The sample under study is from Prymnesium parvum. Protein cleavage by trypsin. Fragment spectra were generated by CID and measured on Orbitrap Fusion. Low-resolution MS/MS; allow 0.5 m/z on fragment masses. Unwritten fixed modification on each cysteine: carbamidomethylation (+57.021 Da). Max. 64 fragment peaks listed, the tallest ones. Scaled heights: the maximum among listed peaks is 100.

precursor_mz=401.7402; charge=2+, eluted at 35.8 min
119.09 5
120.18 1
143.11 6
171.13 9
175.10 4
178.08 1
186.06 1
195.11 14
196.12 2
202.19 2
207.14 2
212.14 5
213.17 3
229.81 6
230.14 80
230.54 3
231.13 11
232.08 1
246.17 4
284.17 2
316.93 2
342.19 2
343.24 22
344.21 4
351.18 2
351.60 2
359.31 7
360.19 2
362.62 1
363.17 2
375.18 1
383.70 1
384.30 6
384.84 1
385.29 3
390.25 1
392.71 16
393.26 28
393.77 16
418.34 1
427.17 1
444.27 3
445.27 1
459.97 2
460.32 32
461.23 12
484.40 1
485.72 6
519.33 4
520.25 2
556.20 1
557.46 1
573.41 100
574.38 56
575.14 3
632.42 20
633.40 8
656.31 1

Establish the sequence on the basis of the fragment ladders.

With m/z 401.7402 and charge 2+, the precursor has a neutral mass of 801.466 Da.

y series, reading in from the C-terminus, initial value water plus a proton (19.018):
y1 175.10: +156.08 = R
y2 246.17: +71.07 = A
y3 359.31: +113.14 = L/I
y4 460.32: +101.01 = T
y5 573.41: +113.09 = L/I
Delta mass, final y ion to intact peptide (MH+): 229.06 = perhaps D + N, or K/Q + T (order unknown)

Take a proton (1.007) as the start and read the b series from the N-terminus:
b2 230.14: +229.13 = perhaps D + N, or K/Q + T (order unknown)
b3 343.24: +113.10 = L/I
b4 444.27: +101.03 = T
(MH+ - H2O) less the final b ion: 340.19 = residues left unassigned

From these steps alone: {229.13}LTLAR. Each L may be isoleucine.

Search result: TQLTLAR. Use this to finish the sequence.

The gap of 229.13 is TQ, calculated 229.106.
Whole peptide: calculated 801.471 Da, measured 801.466.

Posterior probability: 0.99
Fragment ions:
  175.10 y1
  246.17 y2
  359.31 y3
  460.32 y4
  573.41 y5
  230.14 b2
  343.24 b3
  444.27 b4
  212.14 b2-H2O
  392.71 prec-H2O 2+
  360.19 y3 isotope
  445.27 b4 isotope
  461.23 y4 isotope